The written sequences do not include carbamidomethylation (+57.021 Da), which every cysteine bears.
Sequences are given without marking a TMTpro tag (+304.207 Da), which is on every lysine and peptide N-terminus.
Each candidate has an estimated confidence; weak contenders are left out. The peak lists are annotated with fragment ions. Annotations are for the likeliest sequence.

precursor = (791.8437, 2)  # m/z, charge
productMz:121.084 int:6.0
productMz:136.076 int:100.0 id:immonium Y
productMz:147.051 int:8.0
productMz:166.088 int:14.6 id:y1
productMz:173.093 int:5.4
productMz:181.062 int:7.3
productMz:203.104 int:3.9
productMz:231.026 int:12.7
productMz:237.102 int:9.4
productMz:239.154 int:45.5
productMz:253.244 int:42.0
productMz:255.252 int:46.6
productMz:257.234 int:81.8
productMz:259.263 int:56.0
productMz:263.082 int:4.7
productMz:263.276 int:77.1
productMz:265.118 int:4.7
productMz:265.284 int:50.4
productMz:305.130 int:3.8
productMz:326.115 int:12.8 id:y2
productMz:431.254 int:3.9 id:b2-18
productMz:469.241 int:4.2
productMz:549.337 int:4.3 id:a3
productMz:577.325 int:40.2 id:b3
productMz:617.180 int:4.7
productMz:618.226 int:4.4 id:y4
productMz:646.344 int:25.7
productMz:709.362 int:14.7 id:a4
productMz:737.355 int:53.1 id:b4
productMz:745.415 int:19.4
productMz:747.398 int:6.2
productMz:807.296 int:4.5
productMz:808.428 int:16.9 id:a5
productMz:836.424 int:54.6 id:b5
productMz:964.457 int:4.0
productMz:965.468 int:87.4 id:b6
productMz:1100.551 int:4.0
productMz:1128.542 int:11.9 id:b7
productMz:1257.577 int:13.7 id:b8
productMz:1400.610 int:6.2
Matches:
1. GSQCVEYECF - 0.99
Formula: C61[13C]7H100N14[15N]2O23S2 | Monoisotopic mass: 1581.6764 Da | Precursor mass error: -2.3 ppm | Matched intensity: 44% | Bonds covered: 7 of 9 | From protein: Thrombomodulin (Thbd, A0A8C2LUW1) | Taxon: Cricetulus griseus | Neutral mass: 1581.673 Da | Specificity: one end was not made by the enzyme | Order not shown by the fragments: G1-Q3

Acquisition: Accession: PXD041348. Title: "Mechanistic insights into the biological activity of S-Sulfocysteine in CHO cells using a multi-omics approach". Sample origin: Cricetulus griseus. Sample details: run type: fraction series; strain: CHO-K1 GS; material: cells; extract: tryptic peptides, high pH reversed-phase fraction; fraction: fraction 1. Protease: trypsin. Acquired on timsTOF Pro.